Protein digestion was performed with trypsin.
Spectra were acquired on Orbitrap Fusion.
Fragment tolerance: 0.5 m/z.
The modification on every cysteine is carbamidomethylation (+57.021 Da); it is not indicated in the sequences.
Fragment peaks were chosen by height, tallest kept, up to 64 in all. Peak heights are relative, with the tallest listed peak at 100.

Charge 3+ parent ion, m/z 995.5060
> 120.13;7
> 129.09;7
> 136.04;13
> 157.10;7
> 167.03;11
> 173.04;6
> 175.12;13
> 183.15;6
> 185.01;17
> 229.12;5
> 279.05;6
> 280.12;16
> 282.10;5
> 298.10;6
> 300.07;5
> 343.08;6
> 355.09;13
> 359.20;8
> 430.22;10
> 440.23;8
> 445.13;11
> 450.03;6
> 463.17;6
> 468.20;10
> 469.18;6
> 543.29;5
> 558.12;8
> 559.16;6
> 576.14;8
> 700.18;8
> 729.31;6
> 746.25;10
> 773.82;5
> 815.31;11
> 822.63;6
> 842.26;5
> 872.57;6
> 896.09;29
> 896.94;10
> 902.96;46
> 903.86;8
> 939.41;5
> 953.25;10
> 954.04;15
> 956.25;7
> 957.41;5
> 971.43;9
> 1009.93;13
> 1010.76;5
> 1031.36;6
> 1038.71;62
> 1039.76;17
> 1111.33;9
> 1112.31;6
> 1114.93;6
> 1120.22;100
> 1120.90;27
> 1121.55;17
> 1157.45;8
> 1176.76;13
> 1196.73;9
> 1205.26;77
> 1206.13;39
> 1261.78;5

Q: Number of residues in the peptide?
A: The peptide is 26 residues long.

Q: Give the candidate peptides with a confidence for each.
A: YDPSIGIYGLDFYVVLGRPGYNVNHR (prob. 99%)

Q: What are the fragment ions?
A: [(175.12, "y1"), (430.22, "y7++"), (822.63, "y14++"), (896.09, "y15++"), (953.25, "y16++"), (1009.93, "y17++"), (1038.71, "y18++"), (1120.22, "y19++"), (1176.76, "y20++"), (1205.26, "y21++"), (1261.78, "y22++"), (902.96, "y24+++"), (279.05, "b2"), (463.17, "b4"), (576.14, "b5"), (746.25, "b7"), (939.41, "y8-NH3"), (445.13, "b4-H2O"), (120.13, "imm. F"), (136.04, "imm. Y")]

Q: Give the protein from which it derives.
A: Large ribosomal subunit protein uL5 (RpL11, P46222, Drosophila melanogaster), residues 124 to 149.

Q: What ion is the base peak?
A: The signal at m/z 1120.22 corresponds to y19++, namely the last 19 residues (YGLDFYVVLGRPGYNVNHR), charge 2+.